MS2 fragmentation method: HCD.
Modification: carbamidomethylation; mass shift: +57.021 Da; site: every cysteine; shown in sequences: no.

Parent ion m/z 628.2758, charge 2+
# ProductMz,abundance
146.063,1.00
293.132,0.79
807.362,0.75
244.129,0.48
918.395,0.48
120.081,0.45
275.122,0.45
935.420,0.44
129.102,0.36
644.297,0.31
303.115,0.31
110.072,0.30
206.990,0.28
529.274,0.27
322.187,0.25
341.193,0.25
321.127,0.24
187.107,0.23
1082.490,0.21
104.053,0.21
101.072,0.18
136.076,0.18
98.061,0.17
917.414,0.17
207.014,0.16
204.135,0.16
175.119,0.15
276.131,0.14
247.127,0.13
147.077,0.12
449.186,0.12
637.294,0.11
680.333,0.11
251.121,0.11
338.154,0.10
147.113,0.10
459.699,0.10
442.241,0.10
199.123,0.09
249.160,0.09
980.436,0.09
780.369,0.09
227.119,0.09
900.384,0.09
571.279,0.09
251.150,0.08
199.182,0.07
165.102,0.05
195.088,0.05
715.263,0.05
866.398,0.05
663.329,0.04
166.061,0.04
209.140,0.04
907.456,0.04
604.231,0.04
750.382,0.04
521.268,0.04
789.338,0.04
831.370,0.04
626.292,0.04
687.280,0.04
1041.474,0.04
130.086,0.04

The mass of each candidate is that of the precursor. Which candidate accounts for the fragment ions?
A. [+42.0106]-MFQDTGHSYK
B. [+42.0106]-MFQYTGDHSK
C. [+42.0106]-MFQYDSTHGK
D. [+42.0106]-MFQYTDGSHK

C, peptide [+42.0106]-MFQYDSTHGK. Matched b and y ions: 6 for A, 7 for B, 11 for C and 7 for D.

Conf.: 0.99
Fragment matches: 146.063 a1, 293.132 a2, 807.362 y7, 918.395 y8-NH3, 120.081 F immonium, 935.420 y8, 129.102 y1-H2O, 644.297 y6, 303.115 b2-H2O, 110.072 H immonium, 529.274 y5, 341.193 y3, 321.127 b2, 187.107 y2-NH3, 1082.490 y9, 104.053 M immonium, 101.072 Q immonium, 136.076 Y immonium, 917.414 y8-H2O, 204.135 y2, 449.186 b3, 147.113 y1, 459.699 y8-NH3^2, 442.241 y4, 195.088 HG internal, 626.292 y6-H2O, 130.086 y1-NH3